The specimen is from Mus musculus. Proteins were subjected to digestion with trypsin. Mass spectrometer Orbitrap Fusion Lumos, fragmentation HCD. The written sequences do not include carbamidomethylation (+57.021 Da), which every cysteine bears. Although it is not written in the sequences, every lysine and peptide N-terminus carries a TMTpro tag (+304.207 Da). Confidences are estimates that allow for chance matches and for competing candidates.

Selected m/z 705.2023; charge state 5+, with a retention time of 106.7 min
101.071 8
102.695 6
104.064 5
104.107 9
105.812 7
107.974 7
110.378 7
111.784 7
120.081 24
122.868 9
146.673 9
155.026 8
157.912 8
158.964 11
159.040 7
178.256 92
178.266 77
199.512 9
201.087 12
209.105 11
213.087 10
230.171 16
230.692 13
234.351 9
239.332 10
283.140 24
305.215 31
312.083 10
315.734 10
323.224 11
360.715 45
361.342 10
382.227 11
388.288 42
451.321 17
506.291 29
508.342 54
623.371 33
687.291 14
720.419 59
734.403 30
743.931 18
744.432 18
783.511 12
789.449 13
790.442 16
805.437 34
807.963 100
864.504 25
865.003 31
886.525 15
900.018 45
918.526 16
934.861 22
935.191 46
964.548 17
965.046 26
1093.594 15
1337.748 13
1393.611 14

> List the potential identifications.
SNIDALLGRLEQIAEEQKANPDGK (prob. 99%)

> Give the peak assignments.
451.321	y1
508.342	y2
623.371	y3
720.419	y4
360.715	y4^2+
506.291	b2
734.403	b4
805.437	b5
918.526	b6
743.931	b11^2+
807.963	b12^2+
864.504	b13^2+
900.018	b14^2+
964.548	b15^2+
934.861	b20^3+
789.449	y9-17^2+
201.087	internal AE
213.087	internal PD
283.140	internal ANP
101.071	Q immonium
305.215	tag ion
744.432	b11^2+ isotope
865.003	b13^2+ isotope
935.191	b20^3+ isotope
965.046	b15^2+ isotope